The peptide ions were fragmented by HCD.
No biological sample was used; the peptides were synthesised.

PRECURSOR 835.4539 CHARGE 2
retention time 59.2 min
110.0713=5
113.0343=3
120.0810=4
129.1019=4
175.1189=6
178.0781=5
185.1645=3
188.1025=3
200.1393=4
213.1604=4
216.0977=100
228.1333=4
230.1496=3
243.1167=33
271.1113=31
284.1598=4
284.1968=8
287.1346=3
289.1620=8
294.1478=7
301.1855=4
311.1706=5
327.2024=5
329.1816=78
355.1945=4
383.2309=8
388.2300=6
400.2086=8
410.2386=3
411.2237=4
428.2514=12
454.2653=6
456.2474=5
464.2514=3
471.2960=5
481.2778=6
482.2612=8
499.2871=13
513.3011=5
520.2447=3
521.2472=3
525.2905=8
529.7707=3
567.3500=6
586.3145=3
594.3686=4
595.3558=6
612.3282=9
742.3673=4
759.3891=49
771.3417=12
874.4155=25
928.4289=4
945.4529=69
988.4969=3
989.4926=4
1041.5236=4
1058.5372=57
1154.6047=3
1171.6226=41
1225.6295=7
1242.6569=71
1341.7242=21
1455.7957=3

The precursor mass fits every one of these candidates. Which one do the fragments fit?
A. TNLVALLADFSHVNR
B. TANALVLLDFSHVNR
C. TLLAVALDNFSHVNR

Option: A; peptide: TNLVALLADFSHVNR.

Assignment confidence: 99%
Ion assignments:
175.12	y1
289.16	y2
388.23	y3
525.29	y4
759.39	y6
874.42	y7
945.45	y8
1058.54	y9
529.77	y9²⁺
1171.62	y10
586.31	y10²⁺
1242.66	y11
1341.72	y12
216.10	b2
329.18	b3
428.25	b4
499.29	b5
742.37	y6-NH3
928.43	y8-NH3
1154.60	y10-NH3
1225.63	y11-NH3
311.17	b3-H2O
410.24	b4-H2O
411.22	b4-NH3
481.28	b5-H2O
482.26	b5-NH3
188.10	a2
301.19	a3
471.30	a5
185.16	int LV-CO
200.14	int NL-CO
213.16	int LV
228.13	int NL
284.20	int LVA
327.20	int NLV
110.07	immonium H
120.08	immonium F